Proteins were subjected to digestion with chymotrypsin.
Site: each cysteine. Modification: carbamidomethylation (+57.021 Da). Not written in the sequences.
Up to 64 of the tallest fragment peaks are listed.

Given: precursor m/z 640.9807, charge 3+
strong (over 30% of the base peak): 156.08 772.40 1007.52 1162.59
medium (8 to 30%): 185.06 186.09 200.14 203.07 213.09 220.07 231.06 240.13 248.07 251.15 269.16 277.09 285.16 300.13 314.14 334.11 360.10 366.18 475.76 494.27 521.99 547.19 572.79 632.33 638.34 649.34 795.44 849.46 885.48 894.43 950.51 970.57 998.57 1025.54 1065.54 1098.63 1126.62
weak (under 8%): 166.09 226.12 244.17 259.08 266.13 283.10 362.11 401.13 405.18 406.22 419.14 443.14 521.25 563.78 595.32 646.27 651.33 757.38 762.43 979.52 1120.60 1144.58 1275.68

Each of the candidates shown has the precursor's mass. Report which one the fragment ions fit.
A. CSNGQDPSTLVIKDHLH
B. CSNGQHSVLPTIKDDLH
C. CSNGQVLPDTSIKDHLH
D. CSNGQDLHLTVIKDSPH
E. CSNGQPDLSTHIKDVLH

Final answer: C, CSNGQVLPDTSIKDHLH.

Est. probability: 99%
What each peak is: y(1) (156.08), GQ internal (186.09), PD internal (213.09), a(2) (220.07), b(2) (248.07), y(2)-H2O (251.15), y(2) (269.16), GQV internal (285.16), NGQ internal (300.13), PDT internal (314.14), b(3) (362.11), DHL internal (366.18), b(4)-H2O (401.13), y(3) (406.22), b(4) (419.14), y(8)^2+ (475.76), IKDH internal (494.27), y(4) (521.25), b(5) (547.19), y(10)-H2O^2+ (572.79), y(11)^2+ (638.34), b(6) (646.27), y(5) (649.34), y(6) (762.43), y(7) (849.46), y(8) (950.51), y(9) (1065.54), y(10)-H2O (1144.58), y(10) (1162.59), y(11) (1275.68)